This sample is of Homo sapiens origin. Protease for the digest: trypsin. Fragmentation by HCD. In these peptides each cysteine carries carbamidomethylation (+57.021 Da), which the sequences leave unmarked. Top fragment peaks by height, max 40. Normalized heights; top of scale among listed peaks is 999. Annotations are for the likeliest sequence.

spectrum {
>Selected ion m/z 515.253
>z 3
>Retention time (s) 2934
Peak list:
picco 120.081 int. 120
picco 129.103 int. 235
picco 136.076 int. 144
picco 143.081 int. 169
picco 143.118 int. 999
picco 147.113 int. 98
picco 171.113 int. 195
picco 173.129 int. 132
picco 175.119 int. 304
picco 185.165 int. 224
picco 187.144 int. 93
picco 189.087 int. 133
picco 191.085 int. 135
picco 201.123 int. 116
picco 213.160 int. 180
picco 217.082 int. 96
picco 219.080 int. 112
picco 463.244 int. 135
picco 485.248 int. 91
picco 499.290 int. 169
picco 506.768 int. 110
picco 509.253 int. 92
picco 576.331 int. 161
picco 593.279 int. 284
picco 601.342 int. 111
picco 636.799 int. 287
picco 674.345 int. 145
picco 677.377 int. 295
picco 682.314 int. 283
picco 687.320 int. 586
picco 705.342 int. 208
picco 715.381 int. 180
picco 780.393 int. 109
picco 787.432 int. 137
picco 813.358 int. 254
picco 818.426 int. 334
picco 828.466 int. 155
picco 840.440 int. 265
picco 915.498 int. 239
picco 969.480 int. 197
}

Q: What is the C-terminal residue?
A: Arginine, i.e. R.

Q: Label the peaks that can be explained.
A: [(143.118, "a2"), (687.320, "y11(2+)"), (175.119, "y1"), (677.377, "y5"), (636.799, "y10(2+)"), (593.279, "y9(2+)"), (840.440, "y6"), (969.480, "y7"), (171.113, "b2"), (576.331, "y4"), (136.076, "imm Y"), (463.244, "y3"), (189.087, "internal TS"), (217.082, "internal SE"), (509.253, "p-H2O(3+)"), (485.248, "y7(2+)")]

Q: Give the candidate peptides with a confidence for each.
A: GITSSEEYTLCKR (0.99)

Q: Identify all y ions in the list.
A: y1, y3, y4, y5, y6, y7, y9, y10 and y11.

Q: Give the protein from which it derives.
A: Probable helicase with zinc finger domain (HELZ, P42694), residues 174 to 186.

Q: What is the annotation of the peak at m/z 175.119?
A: The peak at m/z 175.119 is the ion y1, which here means the last residue (R), charge 1+.

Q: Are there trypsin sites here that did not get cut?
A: The number of missed sites is 1: after K12.